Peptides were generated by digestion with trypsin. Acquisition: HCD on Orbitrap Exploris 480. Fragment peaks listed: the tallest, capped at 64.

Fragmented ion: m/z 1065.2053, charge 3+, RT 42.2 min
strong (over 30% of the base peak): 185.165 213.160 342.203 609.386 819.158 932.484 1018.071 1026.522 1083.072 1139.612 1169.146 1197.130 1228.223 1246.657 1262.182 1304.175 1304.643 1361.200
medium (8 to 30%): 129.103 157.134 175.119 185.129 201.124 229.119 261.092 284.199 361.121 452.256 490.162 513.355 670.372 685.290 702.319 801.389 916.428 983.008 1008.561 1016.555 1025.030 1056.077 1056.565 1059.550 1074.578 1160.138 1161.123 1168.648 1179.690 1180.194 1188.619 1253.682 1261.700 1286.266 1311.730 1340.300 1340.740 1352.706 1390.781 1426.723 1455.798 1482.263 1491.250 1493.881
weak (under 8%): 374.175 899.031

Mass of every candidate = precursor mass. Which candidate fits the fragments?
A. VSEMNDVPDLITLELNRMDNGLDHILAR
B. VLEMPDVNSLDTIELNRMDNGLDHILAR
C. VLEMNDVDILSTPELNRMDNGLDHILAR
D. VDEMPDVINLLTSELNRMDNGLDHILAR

The answer is C.

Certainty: 0.99
Peaks accounted for:
internal LA-CO 157.134
y1 175.119
internal LA 185.129
a2 185.165
internal LS 201.124
b2 213.160
internal DI 229.119
internal EM 261.092
b3 342.203
internal MND 361.121
internal LEM 374.175
internal EMND 490.162
y5 609.386
b6-NH3 685.290
b6 702.319
b7 801.389
b8 916.428
y16^2 932.484
y17^2 983.008
y9 1008.561
y18^2 1026.522
precursor-NH3^3 1059.550
y19^2 1083.072
y20^2 1139.612
y21-NH3^2 1188.619
y21^2 1197.130
y22^2 1246.657
y23^2 1304.175
y24-NH3^2 1352.706
y24^2 1361.200
y25^2 1426.723
y26^2 1491.250